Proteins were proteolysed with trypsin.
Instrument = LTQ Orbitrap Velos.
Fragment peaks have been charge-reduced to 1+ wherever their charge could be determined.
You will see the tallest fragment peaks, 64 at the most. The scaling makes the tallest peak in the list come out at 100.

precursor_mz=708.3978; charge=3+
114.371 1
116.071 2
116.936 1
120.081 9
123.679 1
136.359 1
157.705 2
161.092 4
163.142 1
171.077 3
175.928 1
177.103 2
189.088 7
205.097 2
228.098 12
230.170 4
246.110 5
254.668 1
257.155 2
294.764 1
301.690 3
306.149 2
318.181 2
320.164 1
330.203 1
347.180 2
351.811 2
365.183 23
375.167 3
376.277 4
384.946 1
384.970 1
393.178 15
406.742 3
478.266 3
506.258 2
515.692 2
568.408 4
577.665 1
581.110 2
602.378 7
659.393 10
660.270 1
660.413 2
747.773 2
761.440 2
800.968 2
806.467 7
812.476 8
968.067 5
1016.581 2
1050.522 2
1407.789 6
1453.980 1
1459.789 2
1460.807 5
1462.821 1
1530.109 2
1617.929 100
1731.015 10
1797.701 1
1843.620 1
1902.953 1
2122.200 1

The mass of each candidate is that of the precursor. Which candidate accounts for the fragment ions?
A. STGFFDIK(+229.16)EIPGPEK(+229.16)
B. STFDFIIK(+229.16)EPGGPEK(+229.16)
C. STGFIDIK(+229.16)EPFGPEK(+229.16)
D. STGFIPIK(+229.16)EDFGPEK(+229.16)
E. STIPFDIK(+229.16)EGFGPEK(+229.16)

(D)

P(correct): 0.99
Matched peaks: [(120.081, "imm(F)"), (161.092, "a2"), (171.077, "b2-H2O"), (177.103, "internal GF-CO"), (189.088, "b2"), (205.097, "internal GF"), (228.098, "b3-H2O"), (230.170, "tag ion"), (246.110, "b3"), (301.690, "y3^2"), (318.181, "internal GFI"), (330.203, "y4^2"), (365.183, "a4"), (375.167, "b4-H2O"), (376.277, "y1"), (393.178, "b4"), (478.266, "a5"), (506.258, "b5"), (568.408, "internal PIK(+229.16)"), (602.378, "y3"), (659.393, "y4"), (800.968, "y10-NH3^2"), (806.467, "y5"), (812.476, "internal PIK(+229.16)ED"), (968.067, "y13^2"), (1050.522, "y7"), (1407.789, "y8"), (1617.929, "y10"), (1731.015, "y11")]